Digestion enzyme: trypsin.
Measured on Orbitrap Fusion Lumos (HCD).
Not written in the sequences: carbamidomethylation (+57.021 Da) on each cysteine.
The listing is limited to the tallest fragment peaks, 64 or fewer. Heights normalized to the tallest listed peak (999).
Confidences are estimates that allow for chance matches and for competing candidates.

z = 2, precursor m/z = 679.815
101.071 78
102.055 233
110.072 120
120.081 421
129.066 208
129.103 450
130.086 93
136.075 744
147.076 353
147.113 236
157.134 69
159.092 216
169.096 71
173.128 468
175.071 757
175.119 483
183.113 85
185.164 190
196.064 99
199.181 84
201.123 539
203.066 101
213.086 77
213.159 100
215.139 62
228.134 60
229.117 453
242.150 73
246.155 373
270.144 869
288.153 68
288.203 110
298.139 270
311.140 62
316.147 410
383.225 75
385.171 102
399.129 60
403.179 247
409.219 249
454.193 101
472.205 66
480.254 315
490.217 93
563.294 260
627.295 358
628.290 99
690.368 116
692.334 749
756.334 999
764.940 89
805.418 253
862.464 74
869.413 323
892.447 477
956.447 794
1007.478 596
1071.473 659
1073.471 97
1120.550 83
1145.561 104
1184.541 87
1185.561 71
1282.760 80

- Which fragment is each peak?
  102.055 [immonium E]; 136.075 [immonium Y]; 147.076 [a2]; 173.128 [internal-SL-CO]; 175.071 [b2]; 175.119 [y1]; 183.113 [internal-SL-H2O]; 201.123 [internal-SL]; 203.066 [internal-DS]; 229.117 [internal-LD]; 246.155 [y2]; 270.144 [b3-H2O]; 288.153 [b3]; 298.139 [internal-SLD-H2O]; 316.147 [internal-SLD]; 385.171 [b4-H2O]; 403.179 [b4]; 409.219 [y3]; 472.205 [b5-H2O]; 480.254 [y4]; 490.217 [b5]; 563.294 [y5-CH4SO]; 627.295 [y5]; 692.334 [y6-CH4SO]; 756.334 [y6]; 805.418 [y7-CH4SO]; 869.413 [y7]; 892.447 [y8-CH4SO]; 956.447 [y8]; 1007.478 [y9-CH4SO]; 1071.473 [y9]; 1184.541 [y10]

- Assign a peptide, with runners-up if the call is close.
  SSLDSIEM(ox)AYAR
Probability correct: 99%

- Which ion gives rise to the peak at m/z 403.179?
  The peak at m/z 403.179 belongs to b4, i.e. the first 4 residues (SSLD), charge 1+.

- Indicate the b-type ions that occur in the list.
  b2, b3, b4 and b5.

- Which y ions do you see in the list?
  y1, y2, y3, y4, y5, y6, y7, y8, y9 and y10.